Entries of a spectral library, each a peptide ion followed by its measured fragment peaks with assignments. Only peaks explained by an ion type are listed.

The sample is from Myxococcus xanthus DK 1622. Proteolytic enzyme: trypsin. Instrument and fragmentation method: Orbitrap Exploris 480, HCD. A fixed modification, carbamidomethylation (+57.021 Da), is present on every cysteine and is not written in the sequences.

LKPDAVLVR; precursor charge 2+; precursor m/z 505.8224
385.232	25	y7²⁺
449.281	6	y8²⁺
557.377	15	y5
672.406	7	y6
769.456	100	y7
Assignment confidence: confident, 98%

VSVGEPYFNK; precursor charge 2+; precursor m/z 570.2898
261.121	10	PY internal
261.156	16	y2
268.166	17	b3-H2O
286.140	11	VGE internal
522.233	7	PYFN internal
651.318	9	y5-NH3
668.341	100	y5
779.373	9	y6-H2O
854.403	98	y7
953.472	46	y8
1022.490	6	y9-H2O
1040.505	47	y9
Assignment confidence: confident, 99%